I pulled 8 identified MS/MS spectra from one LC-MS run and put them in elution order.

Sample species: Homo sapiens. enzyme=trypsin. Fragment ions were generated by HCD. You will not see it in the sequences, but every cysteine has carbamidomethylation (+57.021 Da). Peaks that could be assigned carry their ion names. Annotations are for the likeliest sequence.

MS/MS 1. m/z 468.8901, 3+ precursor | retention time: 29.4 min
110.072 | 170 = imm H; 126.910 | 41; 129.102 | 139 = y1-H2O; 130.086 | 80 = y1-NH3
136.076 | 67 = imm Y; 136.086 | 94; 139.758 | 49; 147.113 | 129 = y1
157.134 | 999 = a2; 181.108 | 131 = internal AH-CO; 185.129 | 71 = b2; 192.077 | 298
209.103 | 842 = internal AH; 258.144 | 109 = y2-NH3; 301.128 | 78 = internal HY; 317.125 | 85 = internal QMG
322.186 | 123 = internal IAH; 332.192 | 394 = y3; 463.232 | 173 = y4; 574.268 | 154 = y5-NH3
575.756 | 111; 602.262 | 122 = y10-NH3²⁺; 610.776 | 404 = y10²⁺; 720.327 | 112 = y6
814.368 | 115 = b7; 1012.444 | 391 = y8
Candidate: AIAHYEQ[Deamidated]QMGQK
Confidence: probable
Next best: AIAHYEQQ[Deamidated]MGQK - unlikely
These differ only in where the modification sits.

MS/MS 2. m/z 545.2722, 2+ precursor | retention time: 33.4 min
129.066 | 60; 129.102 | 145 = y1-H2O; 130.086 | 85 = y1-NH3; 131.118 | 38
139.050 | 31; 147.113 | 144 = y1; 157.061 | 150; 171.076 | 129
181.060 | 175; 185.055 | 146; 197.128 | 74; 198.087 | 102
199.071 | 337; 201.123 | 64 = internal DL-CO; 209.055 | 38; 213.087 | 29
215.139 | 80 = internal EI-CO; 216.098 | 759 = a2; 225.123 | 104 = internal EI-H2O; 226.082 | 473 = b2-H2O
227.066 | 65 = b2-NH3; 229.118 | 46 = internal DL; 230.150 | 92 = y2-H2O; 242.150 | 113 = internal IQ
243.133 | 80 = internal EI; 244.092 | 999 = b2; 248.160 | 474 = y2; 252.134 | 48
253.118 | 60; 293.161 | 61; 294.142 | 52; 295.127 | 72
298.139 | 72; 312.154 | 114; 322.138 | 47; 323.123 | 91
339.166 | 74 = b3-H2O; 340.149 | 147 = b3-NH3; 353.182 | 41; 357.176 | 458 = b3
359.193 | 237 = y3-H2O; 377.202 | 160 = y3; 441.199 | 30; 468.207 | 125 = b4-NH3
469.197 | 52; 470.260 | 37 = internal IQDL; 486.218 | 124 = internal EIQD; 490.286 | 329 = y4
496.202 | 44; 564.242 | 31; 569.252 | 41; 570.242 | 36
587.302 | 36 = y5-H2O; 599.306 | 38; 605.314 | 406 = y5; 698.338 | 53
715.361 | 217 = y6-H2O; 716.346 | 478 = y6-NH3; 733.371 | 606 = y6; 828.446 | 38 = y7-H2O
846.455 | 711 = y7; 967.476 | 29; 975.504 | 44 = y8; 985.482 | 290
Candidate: NEIQDLQ[Deamidated]TK
Confidence: confident
Taxon: Homo sapiens

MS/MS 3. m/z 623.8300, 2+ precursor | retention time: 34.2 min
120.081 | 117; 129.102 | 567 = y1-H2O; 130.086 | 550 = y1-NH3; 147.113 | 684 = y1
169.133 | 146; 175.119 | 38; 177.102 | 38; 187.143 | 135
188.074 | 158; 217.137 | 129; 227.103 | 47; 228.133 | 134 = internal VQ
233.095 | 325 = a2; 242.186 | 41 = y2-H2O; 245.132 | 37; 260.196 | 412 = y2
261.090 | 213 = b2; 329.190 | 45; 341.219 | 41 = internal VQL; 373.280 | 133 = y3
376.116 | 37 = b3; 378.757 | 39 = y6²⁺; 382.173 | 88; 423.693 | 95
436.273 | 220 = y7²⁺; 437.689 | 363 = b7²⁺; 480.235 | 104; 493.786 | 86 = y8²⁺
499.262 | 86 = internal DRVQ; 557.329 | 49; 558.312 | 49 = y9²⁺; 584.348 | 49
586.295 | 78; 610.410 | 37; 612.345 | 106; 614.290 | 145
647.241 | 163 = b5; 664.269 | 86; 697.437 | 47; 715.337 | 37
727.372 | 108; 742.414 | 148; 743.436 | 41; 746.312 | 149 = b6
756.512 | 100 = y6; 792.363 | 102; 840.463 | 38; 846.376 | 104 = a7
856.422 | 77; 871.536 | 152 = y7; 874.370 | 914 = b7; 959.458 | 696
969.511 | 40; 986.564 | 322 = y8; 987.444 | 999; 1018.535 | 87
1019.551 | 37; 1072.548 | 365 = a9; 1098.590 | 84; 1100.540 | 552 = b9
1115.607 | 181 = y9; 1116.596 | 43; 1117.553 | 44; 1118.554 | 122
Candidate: MEN[Deamidated]DRVQLLK
Confidence: probable
Taxon: Homo sapiens

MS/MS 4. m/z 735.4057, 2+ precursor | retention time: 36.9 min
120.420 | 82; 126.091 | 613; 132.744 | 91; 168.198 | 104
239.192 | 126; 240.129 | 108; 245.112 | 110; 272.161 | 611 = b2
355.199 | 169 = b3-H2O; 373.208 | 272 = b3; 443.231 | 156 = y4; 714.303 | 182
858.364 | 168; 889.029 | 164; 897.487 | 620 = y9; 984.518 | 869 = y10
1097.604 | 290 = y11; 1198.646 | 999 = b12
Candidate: [Acetyl]-TKTLSGGIQVNGPR
Confidence: probable
Taxon: Homo sapiens

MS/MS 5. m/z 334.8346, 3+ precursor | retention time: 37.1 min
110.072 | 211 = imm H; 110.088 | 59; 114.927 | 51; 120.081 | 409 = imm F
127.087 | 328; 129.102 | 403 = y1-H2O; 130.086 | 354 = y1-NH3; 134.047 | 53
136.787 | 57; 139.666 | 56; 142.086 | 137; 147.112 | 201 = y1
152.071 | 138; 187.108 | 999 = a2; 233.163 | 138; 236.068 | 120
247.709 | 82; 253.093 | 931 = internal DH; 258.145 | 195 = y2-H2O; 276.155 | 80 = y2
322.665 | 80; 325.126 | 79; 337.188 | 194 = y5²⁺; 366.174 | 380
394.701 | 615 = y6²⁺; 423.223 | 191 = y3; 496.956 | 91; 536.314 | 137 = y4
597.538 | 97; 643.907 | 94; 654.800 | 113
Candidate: DVDHLFQ[Deamidated]K
Confidence: confident

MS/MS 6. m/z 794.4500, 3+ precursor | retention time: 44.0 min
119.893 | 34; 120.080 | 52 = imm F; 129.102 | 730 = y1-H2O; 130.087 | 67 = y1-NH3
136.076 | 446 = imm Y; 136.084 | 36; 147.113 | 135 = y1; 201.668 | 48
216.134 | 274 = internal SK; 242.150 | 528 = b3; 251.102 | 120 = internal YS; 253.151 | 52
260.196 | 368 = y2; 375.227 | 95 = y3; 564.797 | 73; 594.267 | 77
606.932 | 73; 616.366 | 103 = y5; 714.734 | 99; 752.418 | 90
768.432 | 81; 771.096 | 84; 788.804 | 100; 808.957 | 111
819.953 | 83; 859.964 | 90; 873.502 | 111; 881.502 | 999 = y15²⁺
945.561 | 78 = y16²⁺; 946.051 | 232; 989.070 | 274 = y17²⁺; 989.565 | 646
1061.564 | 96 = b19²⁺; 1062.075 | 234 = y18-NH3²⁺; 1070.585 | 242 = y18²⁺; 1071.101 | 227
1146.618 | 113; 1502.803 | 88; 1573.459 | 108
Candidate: AGIYSKPGGYRLFVQKLQDLK
Confidence: probable
Taxon: Homo sapiens

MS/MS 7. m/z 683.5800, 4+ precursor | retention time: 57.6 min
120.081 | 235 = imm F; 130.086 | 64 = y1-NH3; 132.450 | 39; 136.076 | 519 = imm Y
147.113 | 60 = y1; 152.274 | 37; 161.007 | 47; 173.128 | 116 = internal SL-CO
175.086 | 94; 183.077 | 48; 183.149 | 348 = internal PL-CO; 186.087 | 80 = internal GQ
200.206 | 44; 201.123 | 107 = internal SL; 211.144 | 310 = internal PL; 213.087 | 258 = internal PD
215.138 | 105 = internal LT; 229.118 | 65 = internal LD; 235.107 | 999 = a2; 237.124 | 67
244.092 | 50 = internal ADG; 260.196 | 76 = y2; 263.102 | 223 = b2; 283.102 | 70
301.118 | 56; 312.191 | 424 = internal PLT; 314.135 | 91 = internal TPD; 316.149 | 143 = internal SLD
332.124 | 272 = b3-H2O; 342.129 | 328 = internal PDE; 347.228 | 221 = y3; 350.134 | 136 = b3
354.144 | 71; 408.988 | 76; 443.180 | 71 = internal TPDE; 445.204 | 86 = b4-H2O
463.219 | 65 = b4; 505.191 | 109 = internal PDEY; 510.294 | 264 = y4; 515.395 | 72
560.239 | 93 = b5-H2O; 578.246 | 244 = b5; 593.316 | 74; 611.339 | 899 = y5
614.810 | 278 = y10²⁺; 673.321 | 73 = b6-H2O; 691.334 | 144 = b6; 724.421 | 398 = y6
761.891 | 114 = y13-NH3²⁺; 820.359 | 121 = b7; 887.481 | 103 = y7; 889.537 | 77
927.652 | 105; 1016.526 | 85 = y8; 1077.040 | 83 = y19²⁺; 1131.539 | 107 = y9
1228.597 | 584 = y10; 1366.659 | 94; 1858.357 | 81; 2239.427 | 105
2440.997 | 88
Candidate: DFSLDLEADGQPLTPDEYLTYSLK selected as M+1
Confidence: probable
Taxon: Homo sapiens

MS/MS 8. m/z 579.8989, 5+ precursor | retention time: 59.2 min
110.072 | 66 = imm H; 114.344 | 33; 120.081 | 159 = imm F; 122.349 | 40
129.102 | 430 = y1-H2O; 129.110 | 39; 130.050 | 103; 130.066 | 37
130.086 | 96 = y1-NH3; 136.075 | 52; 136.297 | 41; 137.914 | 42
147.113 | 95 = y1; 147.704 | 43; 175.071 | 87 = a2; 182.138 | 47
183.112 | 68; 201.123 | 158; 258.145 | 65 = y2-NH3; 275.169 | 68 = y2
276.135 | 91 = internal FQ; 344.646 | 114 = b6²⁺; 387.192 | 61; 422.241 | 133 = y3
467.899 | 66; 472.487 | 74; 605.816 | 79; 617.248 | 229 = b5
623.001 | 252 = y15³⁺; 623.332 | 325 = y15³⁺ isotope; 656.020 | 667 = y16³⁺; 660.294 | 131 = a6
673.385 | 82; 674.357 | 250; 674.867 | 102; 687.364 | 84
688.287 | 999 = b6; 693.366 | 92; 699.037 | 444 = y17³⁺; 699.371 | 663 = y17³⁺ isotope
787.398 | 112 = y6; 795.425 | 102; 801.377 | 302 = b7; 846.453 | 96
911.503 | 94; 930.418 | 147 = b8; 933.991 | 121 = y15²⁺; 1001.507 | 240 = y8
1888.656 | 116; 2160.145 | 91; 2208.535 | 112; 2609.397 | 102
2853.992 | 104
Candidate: DSEREAIEVFIRSSFKDVDHLFQK
Confidence: probable
Taxon: Homo sapiens